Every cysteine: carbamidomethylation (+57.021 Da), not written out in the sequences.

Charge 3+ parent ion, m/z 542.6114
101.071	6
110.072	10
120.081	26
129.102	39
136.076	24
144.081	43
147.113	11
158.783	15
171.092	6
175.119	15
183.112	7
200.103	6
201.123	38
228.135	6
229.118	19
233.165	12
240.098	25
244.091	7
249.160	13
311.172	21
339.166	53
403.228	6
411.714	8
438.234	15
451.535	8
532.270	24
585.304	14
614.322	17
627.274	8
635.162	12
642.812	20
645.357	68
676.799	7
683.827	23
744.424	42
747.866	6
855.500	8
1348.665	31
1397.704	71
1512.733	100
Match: IDLDTEEHIYHLK 0.99
PTMs: none; Chemical formula: C73H112N18O24; Theoretical neutral mass: 1624.8097 Da; Precursor error: +1.6 ppm; Matched intensity: 42%; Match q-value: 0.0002
Assigned peaks:
m/z 1512.733: y12
m/z 1397.704: y11
m/z 129.102: y1-H2O
m/z 201.123: a2
m/z 136.076: Imm-Y
m/z 683.827: b11(2+)
m/z 642.812: y10(2+)
m/z 229.118: b2
m/z 585.304: y9(2+)
m/z 147.113: y1
m/z 110.072: Imm-H
m/z 747.866: y12-H2O(2+)

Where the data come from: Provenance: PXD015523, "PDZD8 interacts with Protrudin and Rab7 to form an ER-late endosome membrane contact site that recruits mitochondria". The sample material stems from Homo sapiens. DSP-crosslinked HCT116 lysates; antibody pull-down on protein G magnetic beads, on-column trypsin digestion, C18 StageTips; 50 cm PepMap column, 140 min gradient, Q Exactive Plus, data-dependent top-10 HCD; MaxQuant/Andromeda peak lists. Peptides were produced with trypsin as the protease. Note that the instrument was Q Exactive Plus. Multiply charged fragments may be listed at their singly charged m/z, since the data were charge-deconvoluted.